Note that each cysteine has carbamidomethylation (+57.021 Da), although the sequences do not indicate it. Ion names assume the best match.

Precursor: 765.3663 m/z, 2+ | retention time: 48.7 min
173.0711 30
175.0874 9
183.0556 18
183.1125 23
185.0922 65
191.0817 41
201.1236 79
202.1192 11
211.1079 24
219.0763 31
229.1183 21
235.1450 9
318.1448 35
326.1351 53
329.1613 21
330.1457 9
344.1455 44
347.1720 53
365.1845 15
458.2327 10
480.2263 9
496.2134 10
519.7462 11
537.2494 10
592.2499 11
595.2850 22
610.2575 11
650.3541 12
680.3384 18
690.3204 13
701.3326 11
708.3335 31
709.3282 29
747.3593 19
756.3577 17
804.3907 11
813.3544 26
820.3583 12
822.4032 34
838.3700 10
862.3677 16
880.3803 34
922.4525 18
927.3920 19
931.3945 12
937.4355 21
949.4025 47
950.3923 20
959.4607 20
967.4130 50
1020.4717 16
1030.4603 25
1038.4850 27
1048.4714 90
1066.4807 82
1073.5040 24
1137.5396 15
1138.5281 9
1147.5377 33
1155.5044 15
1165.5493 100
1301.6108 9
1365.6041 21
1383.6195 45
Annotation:
- 365.1845: y2
- 650.3541: y5
- 822.4032: y7
- 959.4607: y8
- 1073.5040: y9
- 537.2494: y9^2+
- 1301.6108: y11
- 229.1183: b2
- 344.1455: b3
- 708.3335: b6
- 880.3803: b8
- 967.4130: b9
- 1066.4807: b10
- 1165.5493: b11
- 1383.6195: b12
- 347.1720: y2-H2O
- 804.3907: y7-H2O
- 211.1079: b2-H2O
- 326.1351: b3-H2O
- 690.3204: b6-H2O
- 862.3677: b8-H2O
- 949.4025: b9-H2O
- 950.3923: b9-NH3
- 1048.4714: b10-H2O
- 1147.5377: b11-H2O
- 1365.6041: b12-H2O
- 201.1236: a2
- 680.3384: a6
- 1038.4850: a10
- 756.3577: prec-H2O^2+
- 318.1448: int. VW[Dioxidation]
Shortlist:
- EVDINHGDSVVW[Dioxidation]K (55%)

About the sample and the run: In terms of species, the sample is from Bombyx mori. Experimental condition: material: whole animal; time: egg, freshly laid (white); stage: egg. Cleavage enzyme: trypsin. Measured on Orbitrap Exploris 480 (HCD).